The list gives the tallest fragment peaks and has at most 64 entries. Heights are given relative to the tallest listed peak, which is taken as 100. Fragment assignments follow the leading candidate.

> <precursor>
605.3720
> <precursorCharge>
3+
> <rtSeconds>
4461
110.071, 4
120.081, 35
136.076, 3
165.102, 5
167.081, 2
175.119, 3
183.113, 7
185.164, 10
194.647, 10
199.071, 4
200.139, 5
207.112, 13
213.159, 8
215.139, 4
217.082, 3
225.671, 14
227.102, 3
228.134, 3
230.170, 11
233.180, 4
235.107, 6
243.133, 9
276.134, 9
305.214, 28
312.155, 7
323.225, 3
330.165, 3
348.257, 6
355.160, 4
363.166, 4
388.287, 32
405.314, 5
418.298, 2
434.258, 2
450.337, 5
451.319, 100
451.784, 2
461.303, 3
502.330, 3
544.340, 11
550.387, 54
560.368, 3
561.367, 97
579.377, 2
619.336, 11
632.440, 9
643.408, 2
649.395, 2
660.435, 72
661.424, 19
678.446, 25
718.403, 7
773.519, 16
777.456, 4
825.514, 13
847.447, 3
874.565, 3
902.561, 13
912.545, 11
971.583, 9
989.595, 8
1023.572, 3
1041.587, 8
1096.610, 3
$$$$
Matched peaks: y(1) +K(+304.21) at 451.319; y(2) +V at 550.387; y(3) +Q at 678.446; y(4) +F at 825.514; y(5) +S at 912.545; y(6) +E at 1041.587; b(2) +K(+304.21)Q at 561.367; b(3) +V at 660.435; b(4) +L at 773.519; b(5) +E at 902.561; b(5)(2+) at 451.784; b(6) +S at 989.595; y(3)-17 at 661.424; y(6)-18 at 1023.572; b(2)-17 at 544.340; b(3)-17 at 643.408; b(6)-18 at 971.583; a(1) at 405.314; a(3) at 632.440; a(5) at 874.565; VL-28 internal at 185.164; ES-18 internal at 199.071; QV-28 internal at 200.139; SF-28 internal at 207.112; VL internal at 213.159; LE-28 internal at 215.139; ES internal at 217.082; QV internal at 228.134; SF internal at 235.107; LE internal at 243.133; FQ internal at 276.134; LES-18 internal at 312.155; LES internal at 330.165; SFQ internal at 363.166; imm(F) at 120.081; tag ion at 305.214
Best match: K(+304.21)QVLESFQVK(+304.21)
Probability: 0.95
Theoretical neutral mass: 1813.0959 Da | Precursor error: -0.9 ppm | Matched intensity: 80% | Backbone bonds with an ion: 8 of 9 | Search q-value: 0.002 | Neutral mass: 1813.094 Da

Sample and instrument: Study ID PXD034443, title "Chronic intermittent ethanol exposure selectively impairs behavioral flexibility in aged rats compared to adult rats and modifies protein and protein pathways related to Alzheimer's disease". Sample organism: Rattus norvegicus. The sample: material: hippocampus; time: aged (70 weeks old at start); extract: phosphopeptide enrichment; tmt mix: ethanol gavage and water gavage rats; fraction: 11. enzyme=trypsin. What were the spectra measured on? Q Exactive HF.